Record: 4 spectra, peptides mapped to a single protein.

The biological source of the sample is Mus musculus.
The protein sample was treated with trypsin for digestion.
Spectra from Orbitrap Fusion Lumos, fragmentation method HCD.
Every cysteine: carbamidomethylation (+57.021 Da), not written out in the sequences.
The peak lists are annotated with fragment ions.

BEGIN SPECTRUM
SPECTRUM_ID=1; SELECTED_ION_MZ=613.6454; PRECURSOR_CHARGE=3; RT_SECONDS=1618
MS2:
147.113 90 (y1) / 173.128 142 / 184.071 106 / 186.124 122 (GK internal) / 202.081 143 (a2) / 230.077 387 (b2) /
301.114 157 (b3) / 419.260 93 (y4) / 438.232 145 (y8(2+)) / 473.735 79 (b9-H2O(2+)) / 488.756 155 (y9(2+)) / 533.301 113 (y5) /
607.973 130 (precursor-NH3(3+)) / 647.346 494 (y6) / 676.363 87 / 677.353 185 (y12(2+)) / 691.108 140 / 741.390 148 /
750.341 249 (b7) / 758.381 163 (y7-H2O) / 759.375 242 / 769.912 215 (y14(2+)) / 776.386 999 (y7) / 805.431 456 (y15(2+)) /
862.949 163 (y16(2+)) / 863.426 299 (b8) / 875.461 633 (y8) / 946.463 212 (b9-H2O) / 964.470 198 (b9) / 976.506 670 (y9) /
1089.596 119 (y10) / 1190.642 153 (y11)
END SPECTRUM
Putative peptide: NDAGKYTLTVENNSGKK
Est. probability: 99%

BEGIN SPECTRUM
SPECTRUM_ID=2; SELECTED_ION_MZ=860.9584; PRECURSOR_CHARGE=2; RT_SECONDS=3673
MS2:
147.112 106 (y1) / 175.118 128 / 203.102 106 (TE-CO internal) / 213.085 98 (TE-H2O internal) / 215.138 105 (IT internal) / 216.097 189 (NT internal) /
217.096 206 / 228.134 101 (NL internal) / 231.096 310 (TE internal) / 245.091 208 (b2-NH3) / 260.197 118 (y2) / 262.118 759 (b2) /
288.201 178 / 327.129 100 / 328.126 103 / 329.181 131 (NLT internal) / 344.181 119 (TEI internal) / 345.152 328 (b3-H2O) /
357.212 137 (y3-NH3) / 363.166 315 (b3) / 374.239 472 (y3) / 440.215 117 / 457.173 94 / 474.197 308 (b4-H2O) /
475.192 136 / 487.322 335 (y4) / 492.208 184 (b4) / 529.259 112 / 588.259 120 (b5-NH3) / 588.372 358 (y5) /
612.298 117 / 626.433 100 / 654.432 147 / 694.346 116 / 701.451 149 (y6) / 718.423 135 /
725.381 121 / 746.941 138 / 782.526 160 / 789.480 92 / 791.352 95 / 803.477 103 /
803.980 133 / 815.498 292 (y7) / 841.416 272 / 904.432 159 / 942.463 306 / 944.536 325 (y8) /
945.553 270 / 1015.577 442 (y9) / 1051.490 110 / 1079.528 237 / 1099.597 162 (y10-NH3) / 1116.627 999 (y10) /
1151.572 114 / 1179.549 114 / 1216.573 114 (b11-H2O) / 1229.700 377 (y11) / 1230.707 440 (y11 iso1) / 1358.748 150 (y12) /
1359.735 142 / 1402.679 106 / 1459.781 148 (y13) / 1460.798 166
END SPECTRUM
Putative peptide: FNTEITAENLTINLK
Est. probability: 99%

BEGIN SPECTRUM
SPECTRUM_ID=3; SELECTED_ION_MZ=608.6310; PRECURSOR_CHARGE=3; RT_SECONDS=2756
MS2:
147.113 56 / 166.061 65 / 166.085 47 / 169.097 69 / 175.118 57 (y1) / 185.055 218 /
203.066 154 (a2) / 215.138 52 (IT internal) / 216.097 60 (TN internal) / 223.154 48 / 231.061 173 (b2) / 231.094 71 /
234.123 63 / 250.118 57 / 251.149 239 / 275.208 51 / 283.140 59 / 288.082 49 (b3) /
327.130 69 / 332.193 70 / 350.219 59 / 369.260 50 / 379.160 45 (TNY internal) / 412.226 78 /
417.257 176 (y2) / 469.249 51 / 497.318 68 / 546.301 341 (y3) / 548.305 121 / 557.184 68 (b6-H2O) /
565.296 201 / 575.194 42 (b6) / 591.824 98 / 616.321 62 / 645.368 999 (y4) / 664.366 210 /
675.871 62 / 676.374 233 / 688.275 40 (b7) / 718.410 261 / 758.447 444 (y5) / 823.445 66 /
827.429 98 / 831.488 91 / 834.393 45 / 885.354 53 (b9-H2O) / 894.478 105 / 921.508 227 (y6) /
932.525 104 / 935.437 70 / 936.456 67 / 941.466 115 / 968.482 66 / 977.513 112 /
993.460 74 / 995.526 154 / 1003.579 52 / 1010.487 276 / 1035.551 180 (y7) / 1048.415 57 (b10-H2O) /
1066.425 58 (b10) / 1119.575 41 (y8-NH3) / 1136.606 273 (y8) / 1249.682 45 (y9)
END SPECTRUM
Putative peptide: DDGGTEITNYIVEK(+114.04)R
Est. probability: 99%

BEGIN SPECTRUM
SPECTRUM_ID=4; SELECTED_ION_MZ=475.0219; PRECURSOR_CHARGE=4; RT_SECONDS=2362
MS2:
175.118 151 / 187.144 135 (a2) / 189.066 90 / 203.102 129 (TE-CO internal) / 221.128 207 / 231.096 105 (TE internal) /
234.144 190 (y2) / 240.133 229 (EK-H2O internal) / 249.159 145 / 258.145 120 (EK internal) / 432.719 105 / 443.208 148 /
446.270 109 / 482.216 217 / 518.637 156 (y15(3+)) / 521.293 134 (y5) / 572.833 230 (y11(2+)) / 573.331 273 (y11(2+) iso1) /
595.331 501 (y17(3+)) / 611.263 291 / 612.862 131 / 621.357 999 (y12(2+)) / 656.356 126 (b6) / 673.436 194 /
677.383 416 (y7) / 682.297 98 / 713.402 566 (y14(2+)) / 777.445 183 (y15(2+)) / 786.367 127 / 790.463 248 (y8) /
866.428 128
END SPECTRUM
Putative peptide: ITEKPSPPEKLGVTSVSK
Est. probability: 99%

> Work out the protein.
Titin (Ttn, A2ASS6).